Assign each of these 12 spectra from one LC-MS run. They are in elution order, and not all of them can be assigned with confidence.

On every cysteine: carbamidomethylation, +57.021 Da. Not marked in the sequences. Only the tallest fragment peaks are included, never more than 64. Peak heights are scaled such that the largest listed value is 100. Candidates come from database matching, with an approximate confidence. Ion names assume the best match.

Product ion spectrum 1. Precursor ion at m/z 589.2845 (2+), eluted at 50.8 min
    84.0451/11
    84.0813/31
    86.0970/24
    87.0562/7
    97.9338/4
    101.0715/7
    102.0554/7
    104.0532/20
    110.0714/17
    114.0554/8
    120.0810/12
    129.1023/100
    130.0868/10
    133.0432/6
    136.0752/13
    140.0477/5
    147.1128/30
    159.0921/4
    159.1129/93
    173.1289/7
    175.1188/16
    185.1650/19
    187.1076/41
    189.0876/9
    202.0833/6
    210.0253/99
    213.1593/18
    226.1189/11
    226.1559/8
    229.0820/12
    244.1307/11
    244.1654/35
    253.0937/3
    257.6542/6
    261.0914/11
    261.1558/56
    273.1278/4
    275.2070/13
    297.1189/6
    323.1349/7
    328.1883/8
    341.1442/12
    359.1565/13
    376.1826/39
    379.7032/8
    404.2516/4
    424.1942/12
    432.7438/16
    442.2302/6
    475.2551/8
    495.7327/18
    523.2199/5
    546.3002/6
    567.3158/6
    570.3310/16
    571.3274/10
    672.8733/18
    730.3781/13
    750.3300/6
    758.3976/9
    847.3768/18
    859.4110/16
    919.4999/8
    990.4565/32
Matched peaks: 147.1128 (y1 +K), 275.2070 (y2 +K), 404.2516 (y3 +E), 567.3158 (y4 +Y), 730.3781 (y5 +Y), 859.4110 (y6 +E), 990.4565 (y7 +M), 495.7327 (y7^2), 187.1076 (b2 +SV), 129.1023 (y1-H2O), 130.0868 (y1-NH3), 159.1129 (a2), 523.2199 (int VMEY), 84.0451 (imm. E-H2O), 84.0813 (imm. K-NH3), 102.0554 (imm. E), 104.0532 (imm. M), 136.0752 (imm. Y)
Call: SVMEYYEKK as its M+1 isotope (99%)
Theoretical neutral mass: 1175.5533 Da
Share of listed intensity explained: 42%
Protein: UspA domain-containing protein (NEMVEDRAFT_v1g240837, A7RUT2)
Location: 79-87

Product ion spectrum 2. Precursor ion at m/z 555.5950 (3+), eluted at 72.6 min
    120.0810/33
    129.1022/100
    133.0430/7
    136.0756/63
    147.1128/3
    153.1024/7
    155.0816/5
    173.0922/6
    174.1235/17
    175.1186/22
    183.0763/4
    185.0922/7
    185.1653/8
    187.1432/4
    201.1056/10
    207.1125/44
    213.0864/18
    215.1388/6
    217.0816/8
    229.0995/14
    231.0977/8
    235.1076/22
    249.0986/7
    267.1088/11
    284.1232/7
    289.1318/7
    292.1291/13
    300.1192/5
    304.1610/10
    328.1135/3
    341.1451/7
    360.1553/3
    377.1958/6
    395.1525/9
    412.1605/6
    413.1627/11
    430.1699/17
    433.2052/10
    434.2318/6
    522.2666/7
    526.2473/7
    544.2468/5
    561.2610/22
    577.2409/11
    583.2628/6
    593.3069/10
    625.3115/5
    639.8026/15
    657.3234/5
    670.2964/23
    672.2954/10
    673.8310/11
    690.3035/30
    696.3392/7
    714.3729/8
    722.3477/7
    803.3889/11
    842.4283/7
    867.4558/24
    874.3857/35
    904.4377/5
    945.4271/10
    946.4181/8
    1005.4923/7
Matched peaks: 175.1186 (y1 +R), 304.1610 (y2 +E), 433.2052 (y3 +E), 561.2610 (y4 +Q), 690.3035 (y5 +E), 803.3889 (y6 +L), 904.4377 (y7 +T), 672.2954 (y5-H2O), 183.0763 (b2-H2O), 284.1232 (b3-H2O), 413.1627 (b4-H2O), 526.2473 (b5-H2O), 173.0922 (a2)
Call: EATEISETLEQEER as its M+1 isotope (99%)
Theoretical neutral mass: 1662.7584 Da
Share of listed intensity explained: 18%
Protein: 14-3-3 domain-containing protein (NEMVEDRAFT_v1g184113, A7S0E0)
Location: 29-42

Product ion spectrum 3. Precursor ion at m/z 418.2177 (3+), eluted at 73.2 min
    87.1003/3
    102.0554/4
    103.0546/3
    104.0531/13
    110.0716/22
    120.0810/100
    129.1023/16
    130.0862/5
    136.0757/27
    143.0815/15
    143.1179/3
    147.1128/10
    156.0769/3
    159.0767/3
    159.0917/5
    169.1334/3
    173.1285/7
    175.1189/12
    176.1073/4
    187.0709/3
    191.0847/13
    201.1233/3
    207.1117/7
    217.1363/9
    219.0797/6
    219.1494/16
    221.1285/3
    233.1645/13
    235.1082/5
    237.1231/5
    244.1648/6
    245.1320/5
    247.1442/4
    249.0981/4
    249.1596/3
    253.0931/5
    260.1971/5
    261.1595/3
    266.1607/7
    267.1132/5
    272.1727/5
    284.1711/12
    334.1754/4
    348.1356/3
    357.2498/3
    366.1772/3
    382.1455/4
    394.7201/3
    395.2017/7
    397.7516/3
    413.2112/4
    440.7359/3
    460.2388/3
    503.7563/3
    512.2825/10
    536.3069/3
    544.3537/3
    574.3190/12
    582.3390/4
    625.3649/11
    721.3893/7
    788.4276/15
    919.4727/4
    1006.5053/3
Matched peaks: no ion series assigned
Call: no peptide assigned

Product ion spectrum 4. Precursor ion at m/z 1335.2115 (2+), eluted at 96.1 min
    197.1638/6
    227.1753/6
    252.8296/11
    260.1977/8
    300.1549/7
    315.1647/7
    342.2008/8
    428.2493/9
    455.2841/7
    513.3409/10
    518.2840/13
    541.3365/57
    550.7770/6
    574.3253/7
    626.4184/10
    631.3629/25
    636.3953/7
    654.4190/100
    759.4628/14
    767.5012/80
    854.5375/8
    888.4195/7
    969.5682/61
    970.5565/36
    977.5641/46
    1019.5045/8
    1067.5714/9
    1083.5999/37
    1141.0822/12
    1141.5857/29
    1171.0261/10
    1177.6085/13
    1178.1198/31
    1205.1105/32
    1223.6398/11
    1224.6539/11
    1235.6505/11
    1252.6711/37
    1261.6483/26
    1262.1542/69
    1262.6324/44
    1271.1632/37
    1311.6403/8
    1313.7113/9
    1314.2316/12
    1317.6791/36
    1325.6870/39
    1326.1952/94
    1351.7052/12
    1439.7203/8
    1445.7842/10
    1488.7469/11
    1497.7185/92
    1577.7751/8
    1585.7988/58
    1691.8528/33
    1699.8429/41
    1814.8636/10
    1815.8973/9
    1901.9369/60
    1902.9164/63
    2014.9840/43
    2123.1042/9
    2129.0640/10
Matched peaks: 260.1977 (y2 +IK), 518.2840 (y4 +EE), 631.3629 (y5 +L), 759.4628 (y6 +K), 977.5641 (y8 +AF), 1223.6398 (y10 +MD), 1351.7052 (y11 +Q), 1488.7469 (y12 +H), 1585.7988 (y13 +P), 1699.8429 (y14 +N), 1814.8636 (y15 +D), 1901.9369 (y16 +S), 2014.9840 (y17 +I), 1177.6085 (y20^2 +LLI), 315.1647 (b3 +KAD), 428.2493 (b4 +L), 541.3365 (b5 +L), 654.4190 (b6 +I), 767.5012 (b7 +I), 854.5375 (b8 +S), 969.5682 (b9 +D), 1083.5999 (b10 +N), 1445.7842 (b13 +PHQ), 1691.8528 (b15 +MD), 1205.1105 (b21^2), 1261.6483 (b22^2 +I), 1262.1542 (y22-NH3^2), 636.3953 (b6-H2O), 1067.5714 (b19-NH3^2), 1252.6711 (b22-H2O^2), 513.3409 (a5), 1325.6870 (precursor-H2O^2), 1326.1952 (precursor-NH3^2), 227.1753 (int LL), 300.1549 (int ADL), 342.2008 (int DLL), 455.2841 (int DLLI), 1178.1198 (y20^2 isotope)
Call: KADLLIISDNPHQMDAFKLEEIK as its M+1 isotope (99%)
Theoretical neutral mass: 2667.3942 Da
Share of listed intensity explained: 69%

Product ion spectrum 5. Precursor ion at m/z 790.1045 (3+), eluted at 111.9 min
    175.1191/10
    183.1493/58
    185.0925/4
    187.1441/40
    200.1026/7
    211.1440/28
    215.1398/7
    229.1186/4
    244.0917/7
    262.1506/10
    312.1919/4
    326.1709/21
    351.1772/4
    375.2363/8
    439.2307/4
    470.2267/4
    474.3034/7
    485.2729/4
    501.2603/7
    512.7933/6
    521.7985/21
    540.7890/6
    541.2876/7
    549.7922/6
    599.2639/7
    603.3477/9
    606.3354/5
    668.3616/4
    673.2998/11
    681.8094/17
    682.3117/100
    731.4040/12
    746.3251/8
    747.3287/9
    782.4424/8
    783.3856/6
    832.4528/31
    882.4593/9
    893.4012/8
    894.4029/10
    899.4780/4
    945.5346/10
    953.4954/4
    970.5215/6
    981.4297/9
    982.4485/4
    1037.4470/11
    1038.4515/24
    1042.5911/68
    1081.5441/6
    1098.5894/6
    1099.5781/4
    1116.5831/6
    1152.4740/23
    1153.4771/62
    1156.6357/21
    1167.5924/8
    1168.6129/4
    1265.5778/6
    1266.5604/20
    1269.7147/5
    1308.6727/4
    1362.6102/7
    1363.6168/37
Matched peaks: 175.1191 (y1 +R), 262.1506 (y2 +S), 375.2363 (y3 +I), 474.3034 (y4 +V), 603.3477 (y5 +E), 731.4040 (y6 +Q), 832.4528 (y7 +T), 945.5346 (y8 +L), 1042.5911 (y9 +P), 521.7985 (y9^2), 1156.6357 (y10 +N), 1269.7147 (y11 +L), 244.0917 (b2 +QD), 899.4780 (b8), 970.5215 (b9 +A), 1098.5894 (b10 +Q), 549.7922 (b10^2), 606.3354 (b11^2 +L), 512.7933 (y9-H2O^2), 668.3616 (b6-NH3), 783.3856 (b7-NH3), 882.4593 (b8-NH3), 953.4954 (b9-NH3), 1081.5441 (b10-NH3), 540.7890 (b10-H2O^2), 1308.6727 (b12-NH3), 312.1919 (int PLT), 541.2876 (b10-H2O^2 isotope)
Call: QDLSKLDVAQLNPLTQEVISR as its M+1 isotope (99%)
Theoretical neutral mass: 2366.2805 Da
Share of listed intensity explained: 34%
Protein: protein-synthesizing GTPase (NEMVEDRAFT_v1g187927, A7SBR9)
Location: 15-35

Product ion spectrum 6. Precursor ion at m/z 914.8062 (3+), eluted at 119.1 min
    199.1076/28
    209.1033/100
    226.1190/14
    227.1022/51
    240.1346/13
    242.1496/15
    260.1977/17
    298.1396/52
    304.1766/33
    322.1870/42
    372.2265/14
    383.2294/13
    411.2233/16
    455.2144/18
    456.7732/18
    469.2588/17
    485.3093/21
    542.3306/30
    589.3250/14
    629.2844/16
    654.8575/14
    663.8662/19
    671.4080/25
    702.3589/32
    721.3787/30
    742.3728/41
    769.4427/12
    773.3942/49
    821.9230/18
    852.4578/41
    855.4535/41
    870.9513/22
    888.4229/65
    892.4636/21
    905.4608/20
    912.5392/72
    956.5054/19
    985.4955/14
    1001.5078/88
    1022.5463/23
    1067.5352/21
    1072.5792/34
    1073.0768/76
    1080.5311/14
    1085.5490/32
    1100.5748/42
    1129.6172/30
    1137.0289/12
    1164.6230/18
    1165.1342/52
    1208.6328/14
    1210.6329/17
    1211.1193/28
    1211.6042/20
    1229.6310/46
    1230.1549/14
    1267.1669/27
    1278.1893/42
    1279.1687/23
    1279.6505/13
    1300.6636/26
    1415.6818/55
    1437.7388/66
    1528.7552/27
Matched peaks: 260.1977 (y2 +LK), 485.3093 (y4 +PQ), 542.3306 (y5 +G), 702.3589 (y6 +C), 773.3942 (y7 +A), 888.4229 (y8 +D), 1001.5078 (y9 +L), 1100.5748 (y10 +V), 1229.6310 (y11 +E), 1300.6636 (y12 +A), 1415.6818 (y13 +D), 1528.7552 (y14 +I), 1267.1669 (y22^2), 209.1033 (b2 +HA), 322.1870 (b3 +I), 469.2588 (b4 +F), 629.2844 (b5 +C), 742.3728 (b6 +L), 855.4535 (b7 +L), 956.5054 (b8 +T), 1085.5490 (b9 +E), 663.8662 (b11^2 +KI), 721.3787 (b12^2 +D), 870.9513 (b15^2 +AEV), 1211.6042 (y11-H2O), 304.1766 (b3-H2O), 1067.5352 (b9-H2O), 654.8575 (b11-H2O^2), 226.1190 (int PQ), 242.1496 (int QL)
Call: HAIFCLLTEKIDAEVLDACGPQLK as its M+1 isotope (99%)
Theoretical neutral mass: 2740.3928 Da
Share of listed intensity explained: 52%
Protein: Glyoxylate reductase/hydroxypyruvate reductase (NEMVEDRAFT_v1g185114, A7S382)
Location: 48-71

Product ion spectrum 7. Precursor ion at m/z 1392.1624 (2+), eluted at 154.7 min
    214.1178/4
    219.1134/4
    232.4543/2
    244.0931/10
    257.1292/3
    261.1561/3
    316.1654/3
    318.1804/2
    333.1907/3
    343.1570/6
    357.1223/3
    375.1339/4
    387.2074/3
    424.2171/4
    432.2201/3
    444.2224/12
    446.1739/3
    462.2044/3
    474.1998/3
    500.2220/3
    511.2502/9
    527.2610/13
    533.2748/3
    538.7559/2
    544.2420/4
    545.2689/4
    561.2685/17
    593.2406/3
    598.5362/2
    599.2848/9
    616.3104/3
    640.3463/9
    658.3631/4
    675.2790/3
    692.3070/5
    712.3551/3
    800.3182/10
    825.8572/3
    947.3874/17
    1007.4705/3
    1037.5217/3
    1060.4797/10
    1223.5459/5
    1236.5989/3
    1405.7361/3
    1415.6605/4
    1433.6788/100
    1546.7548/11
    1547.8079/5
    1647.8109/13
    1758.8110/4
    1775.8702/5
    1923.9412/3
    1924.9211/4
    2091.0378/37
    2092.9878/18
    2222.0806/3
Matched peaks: 261.1561 (y3 +GGK), 424.2171 (y4 +Y), 511.2502 (y5 +S), 800.3182 (y7 +CE), 947.3874 (y8 +F), 1060.4797 (y9 +I), 1223.5459 (y10 +Y), 1433.6788 (y12 +PL), 1546.7548 (y13 +I), 1647.8109 (y14 +T), 1775.8702 (y15 +Q), 2091.0378 (y18 +PAF), 2222.0806 (y19 +M), 219.1134 (b2 +AF), 318.1804 (b3 +V), 432.2201 (b4 +N), 561.2685 (b5 +E), 692.3070 (b6 +M), 1007.4705 (b9 +PAF), 1415.6605 (y12-H2O), 1758.8110 (y15-NH3), 1037.5217 (y18-NH3^2), 544.2420 (b5-NH3), 675.2790 (b6-NH3), 533.2748 (a5), 214.1178 (int VN), 244.0931 (int NE), 316.1654 (int PAF), 357.1223 (int NEM-H2O), 375.1339 (int NEM), 444.2224 (int PAFQ), 474.1998 (int VNEM), 545.2689 (int PAFQT)
Call: AFVNEMPAFQTIPLYIFCESYGGK as its M+1 isotope (99%)
Theoretical neutral mass: 2781.3182 Da
Share of listed intensity explained: 74%
Protein: Carboxypeptidase (NEMVEDRAFT_v1g136284, A7SX44)
Location: 111-134

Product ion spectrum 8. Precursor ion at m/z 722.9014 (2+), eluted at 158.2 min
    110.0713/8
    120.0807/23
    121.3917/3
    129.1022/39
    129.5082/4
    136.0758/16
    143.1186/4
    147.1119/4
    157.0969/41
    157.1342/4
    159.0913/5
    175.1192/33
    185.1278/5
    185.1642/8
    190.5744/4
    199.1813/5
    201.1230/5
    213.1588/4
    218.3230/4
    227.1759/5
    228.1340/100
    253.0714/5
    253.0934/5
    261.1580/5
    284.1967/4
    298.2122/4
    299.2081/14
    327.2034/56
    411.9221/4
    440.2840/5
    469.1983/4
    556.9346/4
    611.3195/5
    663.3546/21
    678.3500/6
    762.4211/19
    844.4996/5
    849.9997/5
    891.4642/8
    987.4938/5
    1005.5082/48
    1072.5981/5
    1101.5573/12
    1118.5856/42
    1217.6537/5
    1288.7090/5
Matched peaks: 175.1192 (y1 +R), 663.3546 (y5), 762.4211 (y6 +V), 891.4642 (y7 +E), 1005.5082 (y8 +N), 1118.5856 (y9 +I), 1217.6537 (y10 +V), 1288.7090 (y11 +A), 157.0969 (b1 +[+43.0058]-I), 228.1340 (b2 +A), 327.2034 (b3 +V), 440.2840 (b4 +I), 987.4938 (y8-H2O), 1101.5573 (y9-NH3), 129.1022 (a1), 299.2081 (a3), 185.1642 (int VI-CO), 213.1588 (int VI), 261.1580 (int FL), 284.1967 (int AVI), 120.0807 (imm. F)
Call: [+43.0058]-IAVINEVNNFLR (90%)
Theoretical neutral mass: 1443.7834 Da
Share of listed intensity explained: 79%
Protein: Uncharacterized protein (NEMVEDRAFT_v1g236715, A7RX67)
Location: 126-137

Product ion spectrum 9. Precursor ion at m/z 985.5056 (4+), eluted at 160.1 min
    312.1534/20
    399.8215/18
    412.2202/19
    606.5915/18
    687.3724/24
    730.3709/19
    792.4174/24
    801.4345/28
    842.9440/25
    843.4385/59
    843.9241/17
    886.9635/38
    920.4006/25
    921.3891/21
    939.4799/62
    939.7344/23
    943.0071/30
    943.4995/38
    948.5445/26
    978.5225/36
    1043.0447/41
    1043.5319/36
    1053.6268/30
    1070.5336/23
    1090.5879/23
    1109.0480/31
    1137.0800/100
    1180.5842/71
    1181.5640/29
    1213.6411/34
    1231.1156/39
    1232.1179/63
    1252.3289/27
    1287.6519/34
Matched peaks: 792.4174 (y14^2), 842.9440 (y15^2 +T), 943.0071 (y17^2 +LS), 978.5225 (y18^2 +A), 1043.0447 (y19^2 +E), 1137.0800 (y21^2 +GM), 1180.5842 (y22^2 +S), 1231.1156 (y23^2 +T), 1287.6519 (y24^2 +L), 412.2202 (b4-H2O), 843.4385 (y15^2 isotope)
Call: SITQEVQTIDTFLTSGMEALSTRPQTVEEIGEANLK as its M+2 isotope (85%)
Theoretical neutral mass: 3935.9674 Da
Share of listed intensity explained: 42%

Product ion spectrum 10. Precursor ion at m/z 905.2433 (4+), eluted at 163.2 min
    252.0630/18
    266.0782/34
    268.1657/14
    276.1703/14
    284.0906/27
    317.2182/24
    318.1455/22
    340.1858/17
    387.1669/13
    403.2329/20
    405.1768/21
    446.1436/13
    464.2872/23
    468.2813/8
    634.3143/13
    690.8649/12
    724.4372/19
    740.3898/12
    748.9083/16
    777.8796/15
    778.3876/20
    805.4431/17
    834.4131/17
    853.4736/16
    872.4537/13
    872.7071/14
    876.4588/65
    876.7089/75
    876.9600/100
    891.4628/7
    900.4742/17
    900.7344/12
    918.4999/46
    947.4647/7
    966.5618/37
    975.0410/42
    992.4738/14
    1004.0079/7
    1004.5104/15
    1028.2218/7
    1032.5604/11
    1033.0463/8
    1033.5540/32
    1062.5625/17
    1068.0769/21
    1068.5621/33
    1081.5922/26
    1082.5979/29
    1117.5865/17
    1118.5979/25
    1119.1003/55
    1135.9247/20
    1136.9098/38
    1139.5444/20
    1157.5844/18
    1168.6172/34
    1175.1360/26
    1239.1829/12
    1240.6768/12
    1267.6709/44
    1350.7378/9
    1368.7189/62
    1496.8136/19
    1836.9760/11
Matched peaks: 317.2182 (y3 +GIK), 464.2872 (y4 +F), 724.4372 (y6 +FL), 853.4736 (y7 +E), 966.5618 (y8 +L), 1081.5922 (y9 +D), 1267.6709 (y10 +W), 1368.7189 (y11 +T), 1496.8136 (y12 +K), 748.9083 (y12^2), 805.4431 (y13^2 +L), 918.4999 (y15^2 +PE), 975.0410 (y16^2 +L), 1032.5604 (y17^2 +D), 1068.0769 (y18^2 +A), 1118.5979 (y19^2 +T), 1239.1829 (y21^2 +KL), 1033.5540 (y26^3), 1062.5625 (y27^3 +S), 1135.9247 (y29^3 +GY), 876.4588 (y30^4 +P), 268.1657 (b3 +LPG), 992.4738 (b9), 1139.5444 (b10 +F), 634.3143 (b11^2 +K), 690.8649 (b12^2 +L), 834.4131 (b15^2 +TAD), 1004.0079 (b18^2 +LPE), 1175.1360 (b21^2 +LKT), 740.3898 (y12-NH3^2), 900.4742 (precursor-NH3^4), 276.1703 (int FK), 318.1455 (int PGY), 340.1858 (int LPE), 405.1768 (int PGYS), 468.2813 (int PELK), 876.7089 (y30^4 isotope), 876.9600 (y30^4 2nd isotope), 1004.5104 (b18^2 isotope), 1082.5979 (y9 isotope), 1119.1003 (y19^2 isotope)
Call: LPGYSPETFFKLTADLPELKTWDLEFLFGIK as its M+2 isotope (90%)
Theoretical neutral mass: 3614.8953 Da
Share of listed intensity explained: 73%
Protein: Vitellogenin (NEMVEDRAFT_v1g205229, A7S177)
Location: 1173-1203

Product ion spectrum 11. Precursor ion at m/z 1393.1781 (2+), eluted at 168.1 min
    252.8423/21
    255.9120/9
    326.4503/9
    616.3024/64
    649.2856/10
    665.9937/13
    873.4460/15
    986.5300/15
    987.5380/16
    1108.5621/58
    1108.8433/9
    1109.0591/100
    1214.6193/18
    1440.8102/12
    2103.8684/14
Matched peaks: 616.3024 (y5), 873.4460 (y8 +GSL), 986.5300 (y9 +L), 1214.6193 (y11 +EV), 1440.8102 (y13 +LI), 1108.5621 (y20^2), 987.5380 (y9 isotope), 1109.0591 (y20^2 isotope)
Call: FFEGSPPEMYSALIEVLGSLPENTR as its M+2 isotope (90%)
Theoretical neutral mass: 2782.3524 Da
Share of listed intensity explained: 78%
Protein: hydroxyacylglutathione hydrolase (NEMVEDRAFT_v1g84777, A7RKI7)
Location: 143-167

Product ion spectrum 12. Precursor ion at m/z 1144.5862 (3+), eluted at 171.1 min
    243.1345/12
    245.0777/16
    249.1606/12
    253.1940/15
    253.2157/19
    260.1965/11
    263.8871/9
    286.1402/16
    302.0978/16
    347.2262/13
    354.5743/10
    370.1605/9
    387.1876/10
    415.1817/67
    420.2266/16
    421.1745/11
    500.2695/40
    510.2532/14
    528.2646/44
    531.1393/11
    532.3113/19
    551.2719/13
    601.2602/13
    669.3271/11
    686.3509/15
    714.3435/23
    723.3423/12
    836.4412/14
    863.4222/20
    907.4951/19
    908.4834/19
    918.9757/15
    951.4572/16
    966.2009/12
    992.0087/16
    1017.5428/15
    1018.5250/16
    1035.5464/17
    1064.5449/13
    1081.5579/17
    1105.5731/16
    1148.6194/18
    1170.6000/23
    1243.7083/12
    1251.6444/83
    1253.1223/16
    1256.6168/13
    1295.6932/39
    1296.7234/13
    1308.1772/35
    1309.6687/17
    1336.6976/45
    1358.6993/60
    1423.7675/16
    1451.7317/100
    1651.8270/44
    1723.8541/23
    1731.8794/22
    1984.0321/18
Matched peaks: 260.1965 (y2 +LK), 420.2266 (y3 +C), 551.2719 (y4 +M), 723.3423 (y6 +AT), 836.4412 (y7 +L), 951.4572 (y8 +D), 1064.5449 (y9 +L), 1336.6976 (y12 +SGK), 1451.7317 (y13 +D), 1651.8270 (y15 +SL), 992.0087 (y18^2 +FLA), 1105.5731 (y20^2 +QV), 1251.6444 (y22^2 +YE), 1308.1772 (y23^2 +I), 1358.6993 (y24^2 +T), 286.1402 (b3 +LGD), 415.1817 (b4 +E), 528.2646 (b5 +L), 714.3435 (b6 +W), 510.2532 (b5-H2O), 387.1876 (a4), 500.2695 (a5), 686.3509 (a6), 243.1345 (int EL), 245.0777 (int DE), 302.0978 (int GDE), 421.1745 (int YEQ)
Call: LGDELWTIYEQVFLASLDSGKLDLATMCLK as its M+2 isotope (99%)
Theoretical neutral mass: 3428.7248 Da
Share of listed intensity explained: 60%
Protein: ER membrane protein complex subunit 2 (NEMVEDRAFT_v1g110221, A7S9U3)
Location: 44-73

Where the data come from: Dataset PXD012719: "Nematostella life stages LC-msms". Material from Nematostella vectensis was analysed. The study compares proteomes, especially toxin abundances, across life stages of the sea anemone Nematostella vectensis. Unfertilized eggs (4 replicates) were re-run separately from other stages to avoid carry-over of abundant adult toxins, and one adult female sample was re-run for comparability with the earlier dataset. Cleaved with trypsin. Instrument: Q Exactive, HCD.